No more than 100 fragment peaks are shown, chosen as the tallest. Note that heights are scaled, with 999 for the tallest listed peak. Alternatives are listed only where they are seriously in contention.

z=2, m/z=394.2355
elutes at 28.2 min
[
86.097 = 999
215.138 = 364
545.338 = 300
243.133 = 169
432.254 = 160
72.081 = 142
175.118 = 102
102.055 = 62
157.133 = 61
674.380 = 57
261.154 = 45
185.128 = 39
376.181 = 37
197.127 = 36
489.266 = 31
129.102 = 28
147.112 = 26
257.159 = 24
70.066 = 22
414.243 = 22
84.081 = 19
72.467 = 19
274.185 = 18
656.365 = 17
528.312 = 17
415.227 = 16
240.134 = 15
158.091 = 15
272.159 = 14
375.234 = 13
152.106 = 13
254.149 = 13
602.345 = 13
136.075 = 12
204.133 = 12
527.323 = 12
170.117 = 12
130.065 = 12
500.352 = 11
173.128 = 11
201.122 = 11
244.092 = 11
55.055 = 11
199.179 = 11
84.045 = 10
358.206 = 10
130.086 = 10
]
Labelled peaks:
86.097  immonium L/I
215.138  a_2
545.338  y_5
243.133  b_2
432.254  y_4
72.081  immonium V
175.118  y_1
102.055  immonium E
674.380  y_6
257.159  y_2-NH3
414.243  y_4-H2O
274.185  y_2
656.365  y_6-H2O
528.312  y_5-NH3
415.227  y_4-NH3
158.091  y_1-NH3
272.159  int. LGT
375.234  y_3
254.149  int. LGT-H2O
527.323  y_5-H2O
173.128  int. TV-CO
201.122  int. TV
84.045  immonium E-H2O
358.206  y_3-NH3
Hits:
#1 LELGTVR (confident, 99%)
Theoretical neutral mass: 786.4600 Da
Precursor mass error: -4.4 ppm
Explained intensity: 84%
Bond coverage: 6 of 6
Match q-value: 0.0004
Protein: ABC-type transport system, ATPase component (NITMOv2_1175, A0A0K2G9F7)
Position in protein: 120-126
Residues the ladder does not order: none

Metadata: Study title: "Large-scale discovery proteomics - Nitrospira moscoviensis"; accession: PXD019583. The sample comes from Nitrospira moscoviensis. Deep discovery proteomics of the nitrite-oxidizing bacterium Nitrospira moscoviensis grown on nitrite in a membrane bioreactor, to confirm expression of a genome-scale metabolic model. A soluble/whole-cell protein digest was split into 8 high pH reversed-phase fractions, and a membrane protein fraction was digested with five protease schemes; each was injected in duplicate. Sample details: run type: fraction series; strain: M-1; genome: NZ_CP011801.1; material: cells; medium: NOB mineral salts medium with nitrite; setting: membrane bioreactor, steady state; extract: soluble protein fraction, high pH reversed-phase fractionated; fraction: high pH fraction 3. The protease used was trypsin. Instrument of acquisition: Q Exactive.